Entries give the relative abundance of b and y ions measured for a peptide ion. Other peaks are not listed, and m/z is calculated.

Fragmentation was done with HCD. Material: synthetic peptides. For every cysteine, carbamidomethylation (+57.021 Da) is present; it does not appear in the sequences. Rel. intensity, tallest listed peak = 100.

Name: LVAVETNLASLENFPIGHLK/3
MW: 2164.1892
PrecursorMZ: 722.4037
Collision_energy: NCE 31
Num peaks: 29
147.113 9 y1
213.160 100 b2
260.197 11 y2
284.197 49 b3
332.711 8 y6(2+)
383.265 5 b4
397.256 9 y3
454.277 27 y4
567.361 5 y5
627.846 5 y11(2+)
663.364 4 y12(2+)
664.414 86 y6
719.906 3 y13(2+)
727.398 7 b7
811.482 19 y7
827.452 12 y15(2+)
840.483 6 b8
891.973 14 y16(2+)
925.525 35 y8
941.507 7 y17(2+)
977.026 20 y18(2+)
998.552 3 b10
1026.560 2 y19(2+)
1054.568 38 y9
1167.652 21 y10
1254.684 61 y11
1325.721 44 y12
1438.805 9 y13
1552.848 3 y14

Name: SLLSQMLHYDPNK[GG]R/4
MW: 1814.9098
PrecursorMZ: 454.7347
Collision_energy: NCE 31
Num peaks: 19
175.119 9 y1
201.123 64 b2
314.207 4 b3
314.680 32 y4(2+)
417.257 8 y2
453.725 1 y6(2+)
522.255 39 y7(2+)
531.300 9 y3
578.797 17 y8(2+)
628.353 63 y4
644.317 34 y9(2+)
700.337 30 b12(2+)
708.346 19 y10(2+)
743.379 28 y5
751.862 100 y11(2+)
906.443 28 y6
1043.502 13 y7
1156.586 2 y8
1287.626 2 y9

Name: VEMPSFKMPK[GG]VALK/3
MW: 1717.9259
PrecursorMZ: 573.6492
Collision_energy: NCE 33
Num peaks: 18
147.113 18 y1
229.118 84 b2
260.197 9 y2
331.234 9 y3
360.159 4 b3
385.250 5 y6(2+)
430.302 5 y4
588.352 9 y9(2+)
631.868 15 y10(2+)
680.394 100 y11(2+)
745.915 42 y12(2+)
769.493 48 y6
810.436 16 y13(2+)
900.534 30 y7
1028.629 13 y8
1175.697 7 y9
1262.729 7 y10
1359.782 4 y11

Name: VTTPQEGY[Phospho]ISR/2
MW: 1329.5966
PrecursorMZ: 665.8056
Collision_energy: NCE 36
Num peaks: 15
175.119 14 y1
201.123 11 b2
262.151 12 y2
338.147 7 y5(2+)
375.235 11 y3
466.697 5 y7(2+)
515.224 100 y8(2+)
565.748 6 y9(2+)
618.265 7 y4
675.286 65 y5
804.329 44 y6
932.387 8 y7
1029.440 92 y8
1130.488 11 y9
1231.535 2 y10

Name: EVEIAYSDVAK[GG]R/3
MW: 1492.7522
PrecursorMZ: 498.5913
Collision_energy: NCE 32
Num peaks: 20
175.119 14 y1
229.118 11 b2
244.651 2 y3(2+)
294.185 5 y4(2+)
351.698 2 y5(2+)
358.161 14 b3
395.214 6 y6(2+)
417.257 20 y2
471.245 8 b4
476.746 9 y7(2+)
488.294 87 y3
512.265 4 y8(2+)
542.282 6 b5
568.807 2 y9(2+)
587.362 45 y4
702.389 50 y5
789.421 100 y6
952.485 28 y7
1006.473 1 b9
1023.522 24 y8

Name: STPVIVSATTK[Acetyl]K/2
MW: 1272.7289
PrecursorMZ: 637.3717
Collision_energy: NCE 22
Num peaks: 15
147.113 1 y1
189.087 4 b2
385.208 4 b4
418.266 1 y3
498.292 5 b5
519.314 3 y4
543.332 100 y10(2+)
590.351 3 y5
597.361 2 b6
677.383 9 y6
684.393 1 b7
776.451 12 y7
889.535 9 y8
988.604 1 y9
1085.656 7 y10

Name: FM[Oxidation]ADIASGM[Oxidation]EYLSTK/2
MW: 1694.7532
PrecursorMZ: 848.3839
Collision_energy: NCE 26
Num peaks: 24
147.113 5 y1
248.160 10 y2
295.111 78 b2
335.193 31 y3
366.148 30 b3
448.277 15 y4
481.175 63 b4
594.259 26 b5
611.340 10 y5
665.296 15 b6
740.383 6 y6
752.328 5 b7
774.850 3 y14(2+)
887.418 5 y7
944.439 29 y8
956.385 2 b9
1031.471 67 y9
1085.428 1 b10
1102.509 100 y10
1215.593 27 y11
1248.491 2 b11
1330.620 24 y12
1361.575 3 b12
1401.657 61 y13

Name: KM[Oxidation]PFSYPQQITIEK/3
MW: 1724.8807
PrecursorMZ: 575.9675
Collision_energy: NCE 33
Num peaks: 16
147.113 55 y1
276.138 8 b2
276.155 26 y2
389.239 26 y3
478.774 100 y8(2+)
490.287 56 y4
520.259 17 b4
560.306 3 y9(2+)
603.371 54 y5
607.291 54 b5
731.430 65 y6
770.354 79 b6
790.395 5 b13(2+)
859.488 36 y7
956.541 55 y8
995.466 7 b8

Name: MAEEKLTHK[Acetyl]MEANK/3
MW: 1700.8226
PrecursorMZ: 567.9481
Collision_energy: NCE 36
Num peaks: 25
147.113 55 y1
203.085 86 b2
261.156 62 y2
332.127 38 b3
332.193 57 y3
381.694 5 y6(2+)
450.224 19 y7(2+)
461.170 4 b4
461.235 30 y4
500.748 18 y8(2+)
555.784 25 b9(2+)
557.290 19 y9(2+)
592.276 67 y5
621.337 50 y10(2+)
685.858 46 y11(2+)
702.349 16 b6
750.380 48 y12(2+)
762.381 76 y6
785.898 100 y13(2+)
899.440 60 y7
940.456 13 b8
1000.488 69 y8
1110.561 26 b9
1113.572 44 y9
1241.667 11 y10

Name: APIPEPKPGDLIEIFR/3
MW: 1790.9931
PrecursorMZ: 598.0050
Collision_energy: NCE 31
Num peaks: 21
169.097 77 b2
175.119 7 y1
282.181 15 b3
322.187 2 y2
435.271 5 y3
530.295 16 y9(2+)
564.314 14 y4
594.343 9 y10(2+)
642.869 70 y11(2+)
677.398 7 y5
707.390 3 y12(2+)
755.917 100 y13(2+)
790.482 8 y6
812.459 14 y14(2+)
860.985 2 y15(2+)
905.509 2 y7
962.531 4 y8
1059.583 73 y9
1115.609 2 b11
1187.678 1 y10
1284.731 14 y11

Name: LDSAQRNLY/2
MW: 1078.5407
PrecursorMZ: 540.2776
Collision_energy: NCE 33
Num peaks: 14
182.081 28 y1
229.118 44 b2
295.165 4 y2
316.150 8 b3
393.199 6 b7(2+)
449.741 2 b8(2+)
565.309 16 y4
671.347 9 b6
693.368 33 y5
764.405 24 y6
785.390 38 b7
851.437 100 y7
898.474 12 b8
966.464 57 y8

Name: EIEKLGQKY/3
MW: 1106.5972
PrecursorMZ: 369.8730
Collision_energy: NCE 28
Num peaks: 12
182.081 70 y1
243.134 6 b2
304.674 7 y5(2+)
310.176 53 y2
368.721 61 y6(2+)
433.243 79 y7(2+)
438.235 13 y3
463.769 7 b8(2+)
489.785 11 y8(2+)
495.256 100 y4
608.340 59 y5
736.435 6 y6

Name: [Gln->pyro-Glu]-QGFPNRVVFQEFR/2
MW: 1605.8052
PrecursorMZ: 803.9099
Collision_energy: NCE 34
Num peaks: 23
175.119 42 y1
322.187 100 y2
342.167 1 b6(2+)
391.701 1 b7(2+)
413.182 1 b4
441.235 2 b8(2+)
451.230 7 y3
527.225 3 b5
540.801 4 y8(2+)
579.289 9 y4
643.320 2 b11(2+)
646.349 6 y10(2+)
683.326 12 b6
719.883 4 y11(2+)
726.357 27 y5
782.394 10 b7
825.425 32 y6
881.463 24 b8
924.494 23 y7
1028.531 15 b9
1156.590 12 b10
1285.632 39 b11
1432.701 6 b12

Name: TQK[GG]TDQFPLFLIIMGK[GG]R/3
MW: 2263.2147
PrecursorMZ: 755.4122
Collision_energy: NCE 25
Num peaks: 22
175.119 5 y1
230.114 11 b2
472.251 10 b3
472.789 10 y7(2+)
474.278 66 y3
530.757 8 b8(2+)
587.299 12 b9(2+)
605.319 68 y4
651.392 20 y10(2+)
660.833 26 b10(2+)
717.375 73 b11(2+)
718.403 100 y5
773.917 37 b12(2+)
816.385 7 b6
830.459 23 b13(2+)
831.487 63 y6
944.571 28 y7
963.453 36 b7
1018.062 24 y15(2+)
1173.590 14 b9
1301.776 12 y10
1320.658 10 b10